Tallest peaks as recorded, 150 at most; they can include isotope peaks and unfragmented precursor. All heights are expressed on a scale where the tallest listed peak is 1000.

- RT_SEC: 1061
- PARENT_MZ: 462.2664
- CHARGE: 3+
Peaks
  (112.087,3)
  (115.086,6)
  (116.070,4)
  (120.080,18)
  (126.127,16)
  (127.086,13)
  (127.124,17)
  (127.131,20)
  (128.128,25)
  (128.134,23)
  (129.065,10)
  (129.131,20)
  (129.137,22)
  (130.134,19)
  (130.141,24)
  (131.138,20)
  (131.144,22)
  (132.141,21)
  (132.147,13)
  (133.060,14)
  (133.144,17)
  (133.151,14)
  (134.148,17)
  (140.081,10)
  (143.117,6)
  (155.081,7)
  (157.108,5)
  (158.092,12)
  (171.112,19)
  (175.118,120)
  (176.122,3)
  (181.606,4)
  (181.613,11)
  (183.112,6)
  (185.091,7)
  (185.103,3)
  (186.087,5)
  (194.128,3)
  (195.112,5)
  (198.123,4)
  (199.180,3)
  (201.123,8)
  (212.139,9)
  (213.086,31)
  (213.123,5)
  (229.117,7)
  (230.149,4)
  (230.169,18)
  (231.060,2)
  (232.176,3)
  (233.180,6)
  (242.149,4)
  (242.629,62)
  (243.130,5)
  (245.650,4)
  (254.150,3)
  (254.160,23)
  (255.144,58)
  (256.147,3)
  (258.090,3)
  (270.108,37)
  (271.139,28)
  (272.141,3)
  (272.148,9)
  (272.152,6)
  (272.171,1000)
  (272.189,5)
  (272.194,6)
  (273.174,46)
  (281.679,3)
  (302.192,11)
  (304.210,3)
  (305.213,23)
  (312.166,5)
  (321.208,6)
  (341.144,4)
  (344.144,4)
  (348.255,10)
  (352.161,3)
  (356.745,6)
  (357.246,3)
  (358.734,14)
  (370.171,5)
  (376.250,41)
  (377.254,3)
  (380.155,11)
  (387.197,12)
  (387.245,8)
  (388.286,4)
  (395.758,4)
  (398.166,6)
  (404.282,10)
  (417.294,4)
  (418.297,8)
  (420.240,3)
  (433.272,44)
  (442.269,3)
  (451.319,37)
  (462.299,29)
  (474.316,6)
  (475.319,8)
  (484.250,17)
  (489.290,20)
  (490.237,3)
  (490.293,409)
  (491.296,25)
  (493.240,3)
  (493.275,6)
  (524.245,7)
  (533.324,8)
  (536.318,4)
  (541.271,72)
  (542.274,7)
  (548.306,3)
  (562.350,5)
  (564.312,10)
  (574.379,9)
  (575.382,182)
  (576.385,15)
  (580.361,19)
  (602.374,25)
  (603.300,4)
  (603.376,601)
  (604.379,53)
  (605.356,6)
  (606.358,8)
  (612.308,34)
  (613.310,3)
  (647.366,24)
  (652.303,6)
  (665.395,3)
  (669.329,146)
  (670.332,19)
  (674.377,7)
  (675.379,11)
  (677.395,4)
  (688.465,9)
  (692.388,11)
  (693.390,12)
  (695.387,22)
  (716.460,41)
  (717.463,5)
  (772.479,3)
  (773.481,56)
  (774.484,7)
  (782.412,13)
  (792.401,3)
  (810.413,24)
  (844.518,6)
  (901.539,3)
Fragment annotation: 272.17: y2 | 603.38: b4 | 490.29: b3 | 575.38: a4 | 669.33: y7 | 175.12: y1 | 541.27: y5 | 242.63: y4^2 | 255.14: y2-NH3 | 773.48: b6 | 604.38: b4 iso1 | 273.17: y2 iso1 | 433.27: b2 | 376.25: b1 | 716.46: b5 | 270.11: int GPD | 612.31: y6 | 213.09: int PD | 271.14: y5^2 | 491.30: b3 iso1 | 128.13: reporter ion | 130.14: reporter ion | 305.21: intact tag | 128.13: reporter ion | 254.16: y2-H2O | 129.14: reporter ion | 131.14: reporter ion | 132.14: reporter ion | 129.13: reporter ion | 131.14: reporter ion | 127.13: reporter ion | 130.13: reporter ion | 171.11: int GL | 670.33: y7 iso1 | 484.25: y4 | 133.14: reporter ion | 134.15: reporter ion | 127.12: reporter ion | 126.13: reporter ion | 576.39: a4 iso1 | 133.15: reporter ion | 127.09: int GP-CO | 132.15: reporter ion | 782.41: y8 | 158.09: y1-NH3 | 387.20: y3 | 129.07: int GA | 348.26: a1 | 688.47: a5 | 155.08: int GP | 185.09: int PD-CO | 542.27: y5 iso1 | 774.48: b6 iso1 | 524.25: y5-NH3 | 652.30: y7-NH3 | 844.52: b7 | 143.12: int GL-CO | 717.46: b5 iso1 | 370.17: y3-NH3 | 243.13: y4^2 iso1 | 186.09: int GAG | 157.11: y1-H2O | 341.14: int AGPD | 242.15: int LGA | 613.31: y6 iso1 | 901.54: b8 | 176.12: y1 iso1 | 112.09: imm(R-NH3) | 377.25: b1 iso1 | 256.15: y2-NH3 iso1
Leading candidate: [TMTpro]-AGGLLGAGPDPR 0.99
Elemental formula: C54[13C]7H102N16[15N]2O18 | Monoisotopic mass: 1383.7795 Da | Matched intensity: 85% | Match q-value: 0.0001 | Protein match: Decreased expression in renal and prostate cancer protein (DERPC, P0CG12) | Neutral mass: 1383.777 Da | Order taken from the database: none

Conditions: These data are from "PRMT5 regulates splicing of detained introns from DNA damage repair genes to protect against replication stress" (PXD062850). Sample organism: Homo sapiens. The peptides come from proteins digested with trypsin. Measured on Orbitrap Eclipse (HCD).